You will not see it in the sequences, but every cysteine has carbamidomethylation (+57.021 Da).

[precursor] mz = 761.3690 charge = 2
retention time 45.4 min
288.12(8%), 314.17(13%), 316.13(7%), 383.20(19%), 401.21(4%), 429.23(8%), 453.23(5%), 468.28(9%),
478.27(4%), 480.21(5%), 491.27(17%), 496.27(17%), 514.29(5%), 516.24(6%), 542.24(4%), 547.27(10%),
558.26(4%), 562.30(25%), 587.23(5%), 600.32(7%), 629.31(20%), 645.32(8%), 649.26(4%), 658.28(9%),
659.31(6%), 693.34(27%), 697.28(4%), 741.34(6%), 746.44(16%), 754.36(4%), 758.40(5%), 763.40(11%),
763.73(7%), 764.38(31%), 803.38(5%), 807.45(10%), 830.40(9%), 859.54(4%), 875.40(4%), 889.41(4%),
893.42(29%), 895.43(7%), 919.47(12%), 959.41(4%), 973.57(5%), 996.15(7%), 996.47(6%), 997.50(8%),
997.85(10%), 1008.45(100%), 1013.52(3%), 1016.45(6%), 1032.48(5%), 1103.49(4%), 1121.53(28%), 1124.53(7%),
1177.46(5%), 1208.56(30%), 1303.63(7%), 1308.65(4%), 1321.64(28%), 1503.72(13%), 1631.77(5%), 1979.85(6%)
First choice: AELSLDEAMASAWK
Reliability: 99%
Mods: none
Elemental formula: C66H104N16O23S
Calculated monoisotopic mass: 1520.7181 Da
Mass error: +3.5 ppm
Backbone bonds with an ion: 9 of 13
Observed mass: 1520.723 Da
Fragment matches:
y9 1008.45
y7 764.38
y11 1208.56
y8 893.42
y10 1121.53
y12 1321.64
y6 693.34
y5 562.30
b6 629.31
b4-H2O 383.20
y4 491.27
b5-H2O 496.27
b3 314.17
y12-H2O 1303.63
b5 514.29
b4 401.21
y8-H2O 875.40

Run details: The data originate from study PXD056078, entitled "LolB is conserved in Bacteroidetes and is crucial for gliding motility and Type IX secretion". Sample origin: Flavobacterium johnsoniae. Protease for the digest: trypsin. Instrument: timsTOF Pro.